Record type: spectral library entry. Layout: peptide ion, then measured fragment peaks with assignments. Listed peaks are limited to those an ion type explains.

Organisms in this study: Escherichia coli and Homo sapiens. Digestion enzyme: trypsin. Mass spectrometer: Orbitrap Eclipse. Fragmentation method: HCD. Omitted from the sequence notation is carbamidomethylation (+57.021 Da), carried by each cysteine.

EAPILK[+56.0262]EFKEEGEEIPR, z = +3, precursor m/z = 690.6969
mass=120.08;height=294 "imm. F"
mass=173.09;height=348 "a2"
mass=175.12;height=260 "y1"
mass=183.08;height=159 "b2-H2O"
mass=201.09;height=188 "b2"
mass=272.17;height=260 "y2"
mass=280.13;height=241 "b3-H2O"
mass=385.26;height=213 "y3"
mass=393.21;height=520 "b4-H2O"
mass=427.25;height=148 "internal LK[+56.0262]E"
mass=514.30;height=201 "y4"
mass=617.31;height=200 "y10 2+"
mass=624.00;height=857 "y15 3+"
mass=672.83;height=172 "y11-H2O 2+"
mass=681.83;height=164 "y11 2+"
mass=700.36;height=524 "y6"
mass=773.89;height=679 "y12 2+"
mass=829.40;height=342 "y7"
mass=830.43;height=1000 "y13 2+"
mass=886.97;height=272 "y14 2+"
mass=887.48;height=402 "y14 2+ isotope"
mass=935.50;height=466 "y15 2+"
mass=936.00;height=688 "y15 2+ isotope"
mass=958.45;height=614 "y8"
mass=1086.54;height=184 "y9"
mass=1233.61;height=262 "y10"
mass=1362.65;height=181 "y11"
Estimated confidence: 90%